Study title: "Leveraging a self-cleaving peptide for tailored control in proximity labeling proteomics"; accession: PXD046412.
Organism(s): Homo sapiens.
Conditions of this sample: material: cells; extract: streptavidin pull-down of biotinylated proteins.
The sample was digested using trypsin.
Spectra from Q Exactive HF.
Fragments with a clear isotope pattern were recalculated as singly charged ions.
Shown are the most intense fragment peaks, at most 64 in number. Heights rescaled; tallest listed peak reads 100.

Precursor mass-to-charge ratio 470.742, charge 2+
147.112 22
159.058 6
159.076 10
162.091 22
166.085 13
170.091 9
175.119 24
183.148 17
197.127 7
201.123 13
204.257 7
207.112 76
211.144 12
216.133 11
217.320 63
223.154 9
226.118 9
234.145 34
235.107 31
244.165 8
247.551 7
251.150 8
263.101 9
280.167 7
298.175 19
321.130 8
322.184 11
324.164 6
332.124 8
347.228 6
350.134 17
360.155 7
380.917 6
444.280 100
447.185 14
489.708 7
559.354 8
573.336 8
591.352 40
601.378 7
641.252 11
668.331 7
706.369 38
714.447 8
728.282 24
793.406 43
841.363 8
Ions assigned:
y1+ 147.112
y2+ 234.145
y3+ 347.228
y4+ 444.280
y5+ 591.352
y6+ 706.369
y7+ 793.406
b2+ 235.107
b3+ 350.134
y2-H2O+ 216.133
y5-H2O+ 573.336
b3-H2O+ 332.124
a2+ 207.112
int. PL-CO 183.148
int. LS 201.123
int. PL 211.144
int. DF 263.101
int. PLS-H2O 280.167
int. PLS 298.175
int. DFP 360.155
int. SDFP 447.185
Match: FSDFPLSK, probability 99%
Modified residues: none | Chemical formula: C45H65N9O13 | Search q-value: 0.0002 | Order taken from the database: none